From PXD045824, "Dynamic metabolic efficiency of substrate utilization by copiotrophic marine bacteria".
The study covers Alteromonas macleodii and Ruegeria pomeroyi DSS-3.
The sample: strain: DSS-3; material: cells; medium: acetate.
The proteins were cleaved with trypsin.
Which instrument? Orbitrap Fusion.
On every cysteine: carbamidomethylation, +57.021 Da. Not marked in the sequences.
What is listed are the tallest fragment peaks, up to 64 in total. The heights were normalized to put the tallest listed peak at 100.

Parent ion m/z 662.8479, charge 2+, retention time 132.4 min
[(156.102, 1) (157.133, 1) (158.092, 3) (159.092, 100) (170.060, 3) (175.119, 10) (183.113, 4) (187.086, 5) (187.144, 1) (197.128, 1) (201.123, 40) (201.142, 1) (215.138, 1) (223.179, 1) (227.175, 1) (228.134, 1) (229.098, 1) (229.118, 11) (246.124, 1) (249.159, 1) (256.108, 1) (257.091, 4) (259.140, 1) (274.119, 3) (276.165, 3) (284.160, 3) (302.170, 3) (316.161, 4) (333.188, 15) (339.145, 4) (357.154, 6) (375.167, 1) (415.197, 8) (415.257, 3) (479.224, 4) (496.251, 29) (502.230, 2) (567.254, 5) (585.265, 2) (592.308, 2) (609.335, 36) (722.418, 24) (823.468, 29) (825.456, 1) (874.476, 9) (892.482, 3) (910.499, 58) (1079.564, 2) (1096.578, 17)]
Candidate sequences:
1) DLWSTILYGTR | 0.99
Chemical formula: C61H93N15O18; Calculated mass: 1323.6823 Da; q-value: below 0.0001; Source protein: Oligopeptide/dipeptide ABC transporter, permease protein (SPO3776, Q5LLY9); Protein positions: 91-101; Precursor neutral mass: 1323.681 Da; Order not fixed by the main ion series: D1-L2
What each peak is: 158.092 is y1-NH3+, 159.092 is Imm-W, 175.119 is y1+, 187.144 is TI-CO internal, 197.128 is TI-H2O internal, 201.123 is a2+, 215.138 is TI internal, 227.175 is IL internal, 229.118 is b2+, 246.124 is WS-CO internal, 256.108 is WS-H2O internal, 259.140 is y2-NH3+, 274.119 is WS internal, 276.165 is y2+, 284.160 is STI-H2O internal, 302.170 is STI internal, 316.161 is y3-NH3+, 333.188 is y3+, 357.154 is WST-H2O internal, 375.167 is WST internal, 415.197 is b3+, 415.257 is STIL internal, 479.224 is y4-NH3+, 496.251 is y4+, 502.230 is b4+, 585.265 is b5-H2O+, 592.308 is y5-NH3+, 609.335 is y5+, 722.418 is y6+, 823.468 is y7+, 892.482 is y8-H2O+, 910.499 is y8+, 1096.578 is y9+